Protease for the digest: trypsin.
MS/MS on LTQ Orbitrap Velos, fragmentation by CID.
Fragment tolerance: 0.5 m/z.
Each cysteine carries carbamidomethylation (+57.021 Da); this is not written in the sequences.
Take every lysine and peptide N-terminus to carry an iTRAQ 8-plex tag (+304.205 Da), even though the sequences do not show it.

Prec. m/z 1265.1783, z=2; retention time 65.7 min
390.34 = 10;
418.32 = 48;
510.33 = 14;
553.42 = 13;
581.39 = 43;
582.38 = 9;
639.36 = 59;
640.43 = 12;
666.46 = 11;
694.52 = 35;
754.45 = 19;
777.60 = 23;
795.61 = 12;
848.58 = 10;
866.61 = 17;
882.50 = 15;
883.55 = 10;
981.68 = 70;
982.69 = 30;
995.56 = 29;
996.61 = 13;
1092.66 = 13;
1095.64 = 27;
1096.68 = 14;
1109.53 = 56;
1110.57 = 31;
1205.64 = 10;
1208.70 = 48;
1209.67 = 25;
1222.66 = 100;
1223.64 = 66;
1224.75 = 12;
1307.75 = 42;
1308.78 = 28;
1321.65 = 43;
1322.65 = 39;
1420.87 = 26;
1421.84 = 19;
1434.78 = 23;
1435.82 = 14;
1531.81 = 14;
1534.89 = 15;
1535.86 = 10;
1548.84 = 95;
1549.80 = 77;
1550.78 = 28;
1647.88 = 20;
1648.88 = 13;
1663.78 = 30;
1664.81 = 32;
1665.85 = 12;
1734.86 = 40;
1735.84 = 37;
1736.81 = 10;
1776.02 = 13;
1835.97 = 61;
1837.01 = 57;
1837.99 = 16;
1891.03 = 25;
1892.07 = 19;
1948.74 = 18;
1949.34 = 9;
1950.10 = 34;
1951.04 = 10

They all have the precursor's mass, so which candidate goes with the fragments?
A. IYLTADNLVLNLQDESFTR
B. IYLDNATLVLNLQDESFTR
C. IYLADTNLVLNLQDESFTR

The answer is A, IYLTADNLVLNLQDESFTR. Count of matched b and y ions: 28 for A, 23 for B and 24 for C.

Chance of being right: 99%
Peak labels: 390.34: a1+ | 418.32: b1+ | 510.33: y4+ | 553.42: a2+ | 581.39: b2+ | 582.38: b2+ isotope | 639.36: y5+ | 640.43: y5+ isotope | 666.46: a3+ | 694.52: b3+ | 754.45: y6+ | 777.60: b4-H2O+ | 795.61: b4+ | 848.58: b5-H2O+ | 866.61: b5+ | 882.50: y7+ | 883.55: y7+ isotope | 981.68: b6+ | 982.69: b6+ isotope | 995.56: y8+ | 996.61: y8+ isotope | 1095.64: b7+ | 1096.68: b7+ isotope | 1109.53: y9+ | 1110.57: y9+ isotope | 1205.64: y10-NH3+ | 1208.70: b8+ | 1209.67: b8+ isotope | 1222.66: y10+ | 1223.64: y10+ isotope | 1307.75: b9+ | 1308.78: b9+ isotope | 1321.65: y11+ | 1322.65: y11+ isotope | 1420.87: b10+ | 1421.84: b10+ isotope | 1434.78: y12+ | 1435.82: y12+ isotope | 1531.81: y13-NH3+ | 1534.89: b11+ | 1535.86: b11+ isotope | 1548.84: y13+ | 1549.80: y13+ isotope | 1647.88: b12+ | 1648.88: b12+ isotope | 1663.78: y14+ | 1664.81: y14+ isotope | 1734.86: y15+ | 1735.84: y15+ isotope | 1776.02: b13+ | 1835.97: y16+ | 1837.01: y16+ isotope | 1891.03: b14+ | 1892.07: b14+ isotope